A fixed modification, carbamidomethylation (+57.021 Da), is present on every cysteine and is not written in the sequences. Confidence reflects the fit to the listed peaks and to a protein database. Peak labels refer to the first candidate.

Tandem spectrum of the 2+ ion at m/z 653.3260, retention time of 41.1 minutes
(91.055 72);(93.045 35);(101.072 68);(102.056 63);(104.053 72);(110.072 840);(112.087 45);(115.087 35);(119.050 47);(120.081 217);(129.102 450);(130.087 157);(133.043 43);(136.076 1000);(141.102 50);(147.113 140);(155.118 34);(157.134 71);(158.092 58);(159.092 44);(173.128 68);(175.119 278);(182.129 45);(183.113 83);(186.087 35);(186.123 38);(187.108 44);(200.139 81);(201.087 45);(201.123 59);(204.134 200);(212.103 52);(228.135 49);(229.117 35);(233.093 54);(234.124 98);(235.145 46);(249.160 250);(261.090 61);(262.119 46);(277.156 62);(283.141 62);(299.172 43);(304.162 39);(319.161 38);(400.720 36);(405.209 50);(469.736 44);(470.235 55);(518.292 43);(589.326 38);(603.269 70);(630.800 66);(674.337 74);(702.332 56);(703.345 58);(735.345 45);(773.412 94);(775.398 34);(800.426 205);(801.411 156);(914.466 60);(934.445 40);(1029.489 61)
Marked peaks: 175.119 (y1 +R); 304.162 (y2 +E); 405.209 (y3 +T); 518.292 (y4 +L); 589.326 (y5 +A); 800.426 (y7 +PN); 400.720 (y7^2); 914.466 (y8 +N); 1029.489 (y9 +D); 277.156 (b2 +YL); 603.269 (b5 +DNP); 158.092 (y1-NH3); 249.160 (a2); 283.141 (internal-PNA); 299.172 (internal-NAL); 102.056 (imm E); 112.087 (imm R-NH3); 136.076 (imm Y)
Proposed sequence: YLDNPNALTER 0.99
Mods: none | Monoisotopic mass: 1304.6361 Da | Intensity explained: 37% | Bond coverage: 9 of 10 | Protein's organism: Homo sapiens | Observed mass: 1304.637 Da

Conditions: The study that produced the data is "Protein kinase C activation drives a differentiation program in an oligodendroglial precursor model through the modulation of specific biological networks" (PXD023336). Species of origin: Homo sapiens. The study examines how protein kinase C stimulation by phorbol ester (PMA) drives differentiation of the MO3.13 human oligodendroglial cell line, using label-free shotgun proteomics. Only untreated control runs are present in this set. Experimental condition: strain: MO3.13 oligodendroglial cell line; material: cells; treatment: untreated control; medium: DMEM high glucose with 10% FBS. Enzymatic digestion was performed using trypsin. The instrument was Q Exactive, and the fragmentation method was HCD.